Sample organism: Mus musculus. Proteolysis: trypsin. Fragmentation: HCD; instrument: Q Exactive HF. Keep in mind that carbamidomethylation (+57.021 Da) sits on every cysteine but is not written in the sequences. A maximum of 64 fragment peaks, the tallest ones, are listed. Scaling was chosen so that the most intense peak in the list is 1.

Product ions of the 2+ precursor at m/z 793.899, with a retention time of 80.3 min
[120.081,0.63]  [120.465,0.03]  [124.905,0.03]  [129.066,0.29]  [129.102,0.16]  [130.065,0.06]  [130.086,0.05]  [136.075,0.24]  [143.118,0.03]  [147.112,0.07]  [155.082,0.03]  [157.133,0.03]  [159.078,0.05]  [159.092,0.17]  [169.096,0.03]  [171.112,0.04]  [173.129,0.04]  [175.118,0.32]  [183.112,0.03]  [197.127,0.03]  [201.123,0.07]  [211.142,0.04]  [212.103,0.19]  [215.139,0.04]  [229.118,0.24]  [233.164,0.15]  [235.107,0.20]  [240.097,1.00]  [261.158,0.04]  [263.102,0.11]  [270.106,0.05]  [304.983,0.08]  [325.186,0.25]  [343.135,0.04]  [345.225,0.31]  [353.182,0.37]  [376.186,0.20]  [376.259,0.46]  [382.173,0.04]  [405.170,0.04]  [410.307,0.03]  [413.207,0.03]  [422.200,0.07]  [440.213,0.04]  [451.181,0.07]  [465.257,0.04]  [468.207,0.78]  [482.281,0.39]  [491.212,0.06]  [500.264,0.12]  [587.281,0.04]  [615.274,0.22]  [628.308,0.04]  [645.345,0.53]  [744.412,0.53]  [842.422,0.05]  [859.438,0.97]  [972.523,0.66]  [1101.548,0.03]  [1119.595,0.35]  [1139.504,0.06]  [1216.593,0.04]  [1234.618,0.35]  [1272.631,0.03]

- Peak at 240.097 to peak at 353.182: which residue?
  Gap 113.085: leucine or isoleucine (L/I), residue mass 113.084.

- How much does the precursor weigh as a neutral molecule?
  1585.783 Da, where the mass equals 2 times (m/z − 1.00728).

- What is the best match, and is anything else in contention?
  (-17.03)-QQIDFLDVYHGLR (0.99)

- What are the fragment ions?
  120.081 -> F immonium; 136.075 -> Y immonium; 143.118 -> internal-GL-CO; 171.112 -> internal-GL; 175.118 -> y1; 201.123 -> internal-ID-CO; 212.103 -> a2; 229.118 -> internal-ID; 233.164 -> internal-FL-CO; 235.107 -> internal-DF-CO; 240.097 -> b2; 261.158 -> internal-FL; 263.102 -> internal-DF; 325.186 -> a3; 345.225 -> y3; 353.182 -> b3; 376.186 -> internal-IDF; 440.213 -> a4; 451.181 -> b4-NH3; 465.257 -> y4-NH3; 468.207 -> b4; 482.281 -> y4; 491.212 -> internal-DFLD; 587.281 -> a5; 615.274 -> b5; 645.345 -> y5; 744.412 -> y6; 859.438 -> y7; 972.523 -> y8; 1119.595 -> y9; 1234.618 -> y10

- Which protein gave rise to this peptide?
  LETM1 domain-containing protein 1 (Letmd1, Q924L1), residues 175 to 187.

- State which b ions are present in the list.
  b2, b3, b4 and b5.